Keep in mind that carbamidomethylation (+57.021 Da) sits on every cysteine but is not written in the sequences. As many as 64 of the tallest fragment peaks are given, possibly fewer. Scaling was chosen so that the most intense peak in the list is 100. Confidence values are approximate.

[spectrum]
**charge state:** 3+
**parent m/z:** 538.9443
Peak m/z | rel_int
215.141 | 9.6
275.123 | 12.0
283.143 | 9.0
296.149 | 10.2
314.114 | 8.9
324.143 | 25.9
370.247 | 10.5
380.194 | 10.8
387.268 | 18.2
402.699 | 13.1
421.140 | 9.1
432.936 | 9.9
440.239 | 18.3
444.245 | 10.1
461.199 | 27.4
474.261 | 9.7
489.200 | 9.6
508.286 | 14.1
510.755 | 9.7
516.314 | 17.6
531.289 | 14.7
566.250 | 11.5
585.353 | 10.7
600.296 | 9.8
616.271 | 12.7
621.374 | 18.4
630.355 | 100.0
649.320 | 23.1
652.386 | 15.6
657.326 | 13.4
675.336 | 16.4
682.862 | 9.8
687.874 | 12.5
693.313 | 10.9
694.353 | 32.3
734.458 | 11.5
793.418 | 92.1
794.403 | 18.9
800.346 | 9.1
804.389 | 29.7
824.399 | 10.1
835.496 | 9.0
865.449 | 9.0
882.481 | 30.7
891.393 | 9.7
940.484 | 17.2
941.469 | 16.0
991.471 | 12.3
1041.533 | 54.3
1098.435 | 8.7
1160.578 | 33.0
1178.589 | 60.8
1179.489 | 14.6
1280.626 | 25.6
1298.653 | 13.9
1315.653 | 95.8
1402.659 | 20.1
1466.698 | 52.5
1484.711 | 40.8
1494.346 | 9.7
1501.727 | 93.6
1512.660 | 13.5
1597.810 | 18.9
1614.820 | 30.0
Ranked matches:
  IWHHTFYNELRV (confidence 99%)
Modifications: none
Formula: C77H107N21O18
Backbone bonds with an ion: 9 of 11
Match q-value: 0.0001
Measured neutral mass: 1613.811 Da
Peptide ends: one end was not made by the enzyme
Residues the ladder does not order: L10-V12
Annotation:
275.123 HH internal
296.149 WH-CO internal
324.143 WH internal
370.247 y(3)-NH3
387.268 y(3)
402.699 b(6)-H2O(2+)
516.314 y(4)
630.355 y(5)
649.320 y(10)-H2O(2+)
657.326 b(5)-H2O
675.336 b(5)
793.418 y(6)
804.389 b(6)-H2O
940.484 y(7)
1041.533 y(8)
1160.578 y(9)-H2O
1178.589 y(9)
1315.653 y(10)
1484.711 y(11)-NH3
1501.727 y(11)
1614.820 parent

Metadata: Species of origin: Mus musculus. Conditions of this sample: treatment: proximity-dependent biotinylation of Lima1 interactors; extract: anti-biotin antibody enrichment of biotinylated peptides. Proteins were subjected to digestion with trypsin. The instrument used was timsTOF Pro. Multiply charged fragments may be listed at their singly charged m/z, since the data were charge-deconvoluted.